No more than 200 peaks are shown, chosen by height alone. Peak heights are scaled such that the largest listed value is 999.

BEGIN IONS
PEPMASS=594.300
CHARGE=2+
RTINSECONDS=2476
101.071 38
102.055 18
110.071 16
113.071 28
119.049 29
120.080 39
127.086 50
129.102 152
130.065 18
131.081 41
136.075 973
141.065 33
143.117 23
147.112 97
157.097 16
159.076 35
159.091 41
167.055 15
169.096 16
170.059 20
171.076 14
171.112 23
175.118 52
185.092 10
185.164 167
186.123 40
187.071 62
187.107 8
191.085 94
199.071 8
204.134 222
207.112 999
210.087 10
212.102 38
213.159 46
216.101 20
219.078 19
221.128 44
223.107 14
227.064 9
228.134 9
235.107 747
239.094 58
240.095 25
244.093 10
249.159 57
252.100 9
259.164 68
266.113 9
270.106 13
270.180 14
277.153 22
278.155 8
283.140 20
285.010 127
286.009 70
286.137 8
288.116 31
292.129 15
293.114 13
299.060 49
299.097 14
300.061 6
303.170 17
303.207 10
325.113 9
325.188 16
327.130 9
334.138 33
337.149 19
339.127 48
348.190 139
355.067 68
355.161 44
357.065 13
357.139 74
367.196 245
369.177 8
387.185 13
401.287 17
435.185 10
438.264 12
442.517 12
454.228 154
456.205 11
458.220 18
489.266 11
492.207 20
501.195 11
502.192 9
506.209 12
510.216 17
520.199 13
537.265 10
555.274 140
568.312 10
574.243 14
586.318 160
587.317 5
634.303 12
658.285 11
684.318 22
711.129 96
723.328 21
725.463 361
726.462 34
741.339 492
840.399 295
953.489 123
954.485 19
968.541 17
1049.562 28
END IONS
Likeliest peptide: AYLVGETSYGK - very strong
Chemical formula: C54H82N12O18
Intensity explained: 68%
Cleavages seen: 9 of 10
From protein: C-terminal processing peptidase (HMPREF9195_00595, A0AA87NSE1)
Position in protein: 323-333
Neutral mass: 1186.585 Da
Residues the ladder does not order: A1-Y2
Identified fragments: [(207.112, "a2"), (136.075, "immonium Y"), (235.107, "b2"), (741.339, "y7"), (840.399, "y8"), (367.196, "y3"), (204.134, "y2"), (185.164, "internal-LV-CO"), (454.228, "y4"), (129.102, "y1-H2O"), (555.274, "y5"), (348.190, "b3"), (953.489, "y9"), (147.112, "y1"), (187.071, "internal-GE"), (249.159, "internal-YL-CO"), (213.159, "internal-LV"), (186.123, "y2-H2O"), (159.076, "internal-GE-CO"), (288.116, "internal-GET"), (684.318, "y6"), (277.153, "internal-YL"), (723.328, "y7-H2O"), (954.485, "y9 13C"), (102.055, "immonium E"), (157.097, "internal-VG"), (270.180, "internal-LVG"), (387.185, "internal-VGET"), (270.106, "internal-GET-H2O"), (537.265, "y5-H2O"), (286.137, "internal-VGE"), (187.107, "y2-NH3"), (278.155, "internal-YL 13C")]

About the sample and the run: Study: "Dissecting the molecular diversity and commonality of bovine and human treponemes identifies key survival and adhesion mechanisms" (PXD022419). Cleaved with trypsin. The measurements were made on Q Exactive.